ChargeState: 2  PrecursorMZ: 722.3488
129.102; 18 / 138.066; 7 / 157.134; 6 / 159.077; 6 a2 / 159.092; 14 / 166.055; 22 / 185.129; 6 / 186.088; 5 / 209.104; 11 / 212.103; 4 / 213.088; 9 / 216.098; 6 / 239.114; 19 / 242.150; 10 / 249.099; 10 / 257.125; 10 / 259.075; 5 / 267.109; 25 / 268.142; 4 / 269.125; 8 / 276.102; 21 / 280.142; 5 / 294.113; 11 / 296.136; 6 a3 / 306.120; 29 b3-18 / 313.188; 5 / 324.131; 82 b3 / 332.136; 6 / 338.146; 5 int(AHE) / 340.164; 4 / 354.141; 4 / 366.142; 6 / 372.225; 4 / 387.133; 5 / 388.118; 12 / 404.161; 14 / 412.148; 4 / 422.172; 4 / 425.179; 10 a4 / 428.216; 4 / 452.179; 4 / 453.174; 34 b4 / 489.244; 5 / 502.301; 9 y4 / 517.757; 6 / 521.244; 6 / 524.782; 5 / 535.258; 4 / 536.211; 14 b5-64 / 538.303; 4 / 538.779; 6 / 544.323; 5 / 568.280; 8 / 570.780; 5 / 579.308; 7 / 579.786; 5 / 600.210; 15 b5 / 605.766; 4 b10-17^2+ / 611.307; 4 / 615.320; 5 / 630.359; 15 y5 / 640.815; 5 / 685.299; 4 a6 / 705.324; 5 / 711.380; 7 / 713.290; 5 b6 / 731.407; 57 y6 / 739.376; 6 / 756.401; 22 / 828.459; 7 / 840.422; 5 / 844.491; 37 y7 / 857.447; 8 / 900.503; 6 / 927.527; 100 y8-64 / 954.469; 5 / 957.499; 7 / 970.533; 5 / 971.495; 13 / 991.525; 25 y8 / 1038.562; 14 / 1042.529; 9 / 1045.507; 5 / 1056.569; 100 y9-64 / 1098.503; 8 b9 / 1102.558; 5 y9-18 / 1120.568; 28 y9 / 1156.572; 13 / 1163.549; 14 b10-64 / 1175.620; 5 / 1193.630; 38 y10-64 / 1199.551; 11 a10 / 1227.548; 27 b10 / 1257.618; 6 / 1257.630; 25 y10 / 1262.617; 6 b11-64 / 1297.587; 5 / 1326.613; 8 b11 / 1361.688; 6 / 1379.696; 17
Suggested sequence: DAHEM(+15.99)ITQREVV
P(correct): 99%
Molecular formula: C59H98N18O22S | Calculated mass: 1442.6824 Da | Matched intensity: 56% | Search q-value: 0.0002 | Protein: Mitochondrial prohibitin complex protein 1 (phb-1, Q9BKU4) | Protein positions: 138-149 | Measured neutral mass: 1442.683 Da | Peptide ends: one end was not made by the enzyme

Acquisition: The sample was obtained from Caenorhabditis elegans. Experimental condition: strain: syp-4::ha(ie29); gfp::cosa-1(meIs8); genotype: HA-tagged SYP-4, GFP-tagged COSA-1; material: meiotic nuclei from germline; time: young adult (48 hours after L1); medium: peptone-enriched nematode growth medium with E. coli OP50; treatment: bait: anti-HA antibody (SYP-4::HA); extract: anti-HA immunoprecipitation, in-gel digestion. Enzyme used for proteolysis: chymotrypsin.